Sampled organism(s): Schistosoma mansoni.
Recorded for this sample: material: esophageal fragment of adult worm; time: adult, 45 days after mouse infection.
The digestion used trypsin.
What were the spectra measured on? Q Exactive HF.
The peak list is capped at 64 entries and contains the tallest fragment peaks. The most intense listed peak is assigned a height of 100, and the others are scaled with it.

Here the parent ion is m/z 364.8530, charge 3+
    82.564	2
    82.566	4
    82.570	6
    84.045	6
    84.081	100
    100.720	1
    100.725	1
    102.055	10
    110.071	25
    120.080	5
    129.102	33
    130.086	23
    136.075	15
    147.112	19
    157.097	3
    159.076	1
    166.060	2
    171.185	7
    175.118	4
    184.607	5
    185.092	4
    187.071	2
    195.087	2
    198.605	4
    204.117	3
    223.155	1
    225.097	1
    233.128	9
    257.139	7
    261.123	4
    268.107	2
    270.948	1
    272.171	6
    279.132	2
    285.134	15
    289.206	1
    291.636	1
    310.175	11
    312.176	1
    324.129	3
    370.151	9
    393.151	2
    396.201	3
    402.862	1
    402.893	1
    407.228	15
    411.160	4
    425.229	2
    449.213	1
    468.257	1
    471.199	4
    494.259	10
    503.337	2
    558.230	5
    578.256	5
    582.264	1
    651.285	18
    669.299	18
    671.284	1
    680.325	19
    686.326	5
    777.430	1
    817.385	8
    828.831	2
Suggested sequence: KFHGESPYK
Confidence in the match: 99%
Modified residues: none
Chemical formula: C51H73N13O14
Explained intensity: 70%
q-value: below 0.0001
Precursor neutral mass: 1091.537 Da
Residues whose order the peaks leave open: K1-F2, G4-E5
Peaks accounted for:
    82.564	2 = none
    82.566	4 = none
    82.570	6 = none
    84.045	6 = immonium E-H2O
    84.081	100 = immonium K-NH3
    100.720	1 = none
    100.725	1 = none
    102.055	10 = immonium E
    110.071	25 = immonium H
    120.080	5 = immonium F
    129.102	33 = y1-H2O
    130.086	23 = y1-NH3
    136.075	15 = immonium Y
    147.112	19 = y1
    157.097	3 = none
    159.076	1 = none
    166.060	2 = none
    171.185	7 = none
    175.118	4 = none
    184.607	5 = none
    185.092	4 = none
    187.071	2 = none
    195.087	2 = none
    198.605	4 = b3-NH3^2+
    204.117	3 = y3^2+
    223.155	1 = none
    225.097	1 = none
    233.128	9 = none
    257.139	7 = none
    261.123	4 = none
    268.107	2 = none
    270.948	1 = none
    272.171	6 = none
    279.132	2 = none
    285.134	15 = none
    289.206	1 = none
    291.636	1 = b5-NH3^2+
    310.175	11 = y2
    312.176	1 = none
    324.129	3 = int HGE
    370.151	9 = none
    393.151	2 = none
    396.201	3 = b3-NH3
    402.862	1 = none
    402.893	1 = none
    407.228	15 = y3
    411.160	4 = int HGES
    425.229	2 = none
    449.213	1 = none
    468.257	1 = none
    471.199	4 = int FHGE
    494.259	10 = y4
    503.337	2 = none
    558.230	5 = none
    578.256	5 = none
    582.264	1 = b5-NH3
    651.285	18 = none
    669.299	18 = b6-NH3
    671.284	1 = none
    680.325	19 = y6
    686.326	5 = b6
    777.430	1 = none
    817.385	8 = y7
    828.831	2 = none